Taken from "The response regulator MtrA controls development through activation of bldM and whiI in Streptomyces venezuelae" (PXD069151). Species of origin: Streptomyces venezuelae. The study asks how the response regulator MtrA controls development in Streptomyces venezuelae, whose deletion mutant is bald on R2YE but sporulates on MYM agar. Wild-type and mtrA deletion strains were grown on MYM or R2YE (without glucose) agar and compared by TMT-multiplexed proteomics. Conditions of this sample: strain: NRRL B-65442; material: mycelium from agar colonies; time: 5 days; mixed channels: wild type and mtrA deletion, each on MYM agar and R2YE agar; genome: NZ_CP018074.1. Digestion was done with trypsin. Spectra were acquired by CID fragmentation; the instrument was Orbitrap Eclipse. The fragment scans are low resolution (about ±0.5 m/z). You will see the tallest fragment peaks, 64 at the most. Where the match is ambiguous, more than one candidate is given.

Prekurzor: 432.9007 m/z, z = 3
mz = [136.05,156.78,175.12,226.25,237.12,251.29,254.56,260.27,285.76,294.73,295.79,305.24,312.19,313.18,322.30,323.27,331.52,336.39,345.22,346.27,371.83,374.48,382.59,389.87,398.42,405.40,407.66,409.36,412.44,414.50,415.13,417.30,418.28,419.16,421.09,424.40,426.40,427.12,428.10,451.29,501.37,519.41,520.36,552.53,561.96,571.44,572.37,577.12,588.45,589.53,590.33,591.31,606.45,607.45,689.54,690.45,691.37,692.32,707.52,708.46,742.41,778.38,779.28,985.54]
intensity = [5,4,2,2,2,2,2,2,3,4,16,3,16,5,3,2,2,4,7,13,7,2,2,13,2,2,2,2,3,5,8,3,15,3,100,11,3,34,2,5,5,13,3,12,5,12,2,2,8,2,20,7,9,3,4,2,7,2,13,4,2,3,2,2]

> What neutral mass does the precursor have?
1295.680 Da, which is the difference m/z − 1.00728 multiplied by 3.

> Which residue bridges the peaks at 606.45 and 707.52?
A residue mass of 101.05, that of threonine (T), matches the observed gap of 101.07.

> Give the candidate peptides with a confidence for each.
[TMTpro]-LTSTYDHR (prob. 0.99)

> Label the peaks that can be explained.
imm. Y 136.05; y1 175.12; y4++ 295.79; y2 312.19; y5++ 346.27; y6++ 389.87; b1 418.28; b1 isotope 419.16; b2-H2O 501.37; b2 519.41; b2 isotope 520.36; b7++ 561.96; b3-H2O 588.45; b3-H2O isotope 589.53; y4 590.33; y4 isotope 591.31; b3 606.45; b3 isotope 607.45; y5 691.37; y5 isotope 692.32; b4 707.52; b4 isotope 708.46; y6 778.38; y6 isotope 779.28; b6 985.54

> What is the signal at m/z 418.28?
m/z 418.28 is due to b1, that is, the first residue (L), charge 1+.